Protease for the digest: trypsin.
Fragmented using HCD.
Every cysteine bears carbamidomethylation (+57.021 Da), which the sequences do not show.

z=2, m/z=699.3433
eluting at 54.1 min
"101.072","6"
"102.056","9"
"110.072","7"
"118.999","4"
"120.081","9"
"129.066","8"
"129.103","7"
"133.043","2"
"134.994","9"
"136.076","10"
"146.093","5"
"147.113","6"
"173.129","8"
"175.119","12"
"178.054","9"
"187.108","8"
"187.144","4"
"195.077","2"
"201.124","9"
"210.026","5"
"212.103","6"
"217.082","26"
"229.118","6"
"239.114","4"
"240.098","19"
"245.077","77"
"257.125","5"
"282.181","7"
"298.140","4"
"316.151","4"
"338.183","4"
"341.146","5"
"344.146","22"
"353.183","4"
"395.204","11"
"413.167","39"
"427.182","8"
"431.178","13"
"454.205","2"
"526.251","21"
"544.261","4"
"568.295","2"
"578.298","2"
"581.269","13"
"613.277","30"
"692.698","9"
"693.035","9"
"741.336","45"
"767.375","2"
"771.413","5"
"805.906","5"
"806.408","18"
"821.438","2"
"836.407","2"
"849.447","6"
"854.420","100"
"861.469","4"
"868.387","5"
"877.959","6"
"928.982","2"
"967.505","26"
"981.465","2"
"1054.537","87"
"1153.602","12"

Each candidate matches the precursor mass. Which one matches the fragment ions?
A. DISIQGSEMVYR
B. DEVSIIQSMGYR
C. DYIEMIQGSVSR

B. The counts of b and y ions that match are 5 for A, 13 for B and 1 for C.

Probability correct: 99%
What each peak is:
101.07,imm Q
102.06,imm E
136.08,imm Y
173.13,int SI-CO
175.12,y1+
187.11,int VS
201.12,int SI
217.08,a2+
229.12,int EV
245.08,b2+
316.15,a3+
338.18,y2+
344.15,b3+
395.20,y3+
413.17,b4-H2O+
431.18,b4+
544.26,b5+
568.30,y10-H2O++
613.28,y5+
741.34,y6+
836.41,y7-H2O+
854.42,y7+
967.51,y8+
1054.54,y9+
1153.60,y10+